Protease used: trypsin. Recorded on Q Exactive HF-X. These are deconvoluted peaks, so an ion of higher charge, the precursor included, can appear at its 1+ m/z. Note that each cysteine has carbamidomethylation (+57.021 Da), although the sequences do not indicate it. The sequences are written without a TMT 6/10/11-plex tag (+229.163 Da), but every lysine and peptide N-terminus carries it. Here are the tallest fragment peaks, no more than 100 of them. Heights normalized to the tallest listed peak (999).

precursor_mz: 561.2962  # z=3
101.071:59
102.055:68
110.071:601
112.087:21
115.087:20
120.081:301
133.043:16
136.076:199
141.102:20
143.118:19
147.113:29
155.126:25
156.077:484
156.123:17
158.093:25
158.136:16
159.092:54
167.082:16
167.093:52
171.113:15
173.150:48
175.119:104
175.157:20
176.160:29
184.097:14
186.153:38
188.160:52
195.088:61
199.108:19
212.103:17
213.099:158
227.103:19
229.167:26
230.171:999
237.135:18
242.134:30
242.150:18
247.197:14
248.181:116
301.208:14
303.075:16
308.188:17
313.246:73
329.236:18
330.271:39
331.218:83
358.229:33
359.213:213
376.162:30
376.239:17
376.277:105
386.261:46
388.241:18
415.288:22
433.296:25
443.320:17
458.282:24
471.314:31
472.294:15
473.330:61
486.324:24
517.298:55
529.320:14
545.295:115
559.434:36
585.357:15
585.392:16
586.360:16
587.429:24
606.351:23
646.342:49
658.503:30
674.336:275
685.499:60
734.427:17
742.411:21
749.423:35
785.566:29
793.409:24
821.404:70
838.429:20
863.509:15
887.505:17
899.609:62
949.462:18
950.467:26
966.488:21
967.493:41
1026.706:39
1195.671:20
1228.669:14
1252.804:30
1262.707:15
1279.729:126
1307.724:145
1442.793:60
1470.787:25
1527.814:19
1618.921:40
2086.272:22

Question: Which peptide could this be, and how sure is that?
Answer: EWEFQKYGH (confident, 99%)

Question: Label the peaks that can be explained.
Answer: 230.171 (cleaved tag) | 110.071 (imm. H) | 156.077 (y1) | 120.081 (imm. F) | 674.336 (b3) | 359.213 (b1) | 136.076 (imm. Y) | 213.099 (y2) | 545.295 (b2) | 331.218 (a1) | 821.404 (b4) | 102.055 (imm. E) | 195.088 (y2-H2O) | 101.071 (imm. Q) | 517.298 (a2) | 159.092 (imm. W) | 646.342 (a3) | 376.162 (y3) | 793.409 (a4) | 486.324 (int. QK) | 949.462 (b5)

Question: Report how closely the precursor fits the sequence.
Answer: The calculated value is m/z 561.2961, and the resulting error is +0.1 ppm.

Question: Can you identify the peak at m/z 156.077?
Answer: The signal at m/z 156.077 corresponds to y1, namely the last residue (H), charge 1+.

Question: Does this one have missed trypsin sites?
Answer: Total missed: 1 (after K6).

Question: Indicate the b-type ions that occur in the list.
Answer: b1, b2, b3, b4 and b5.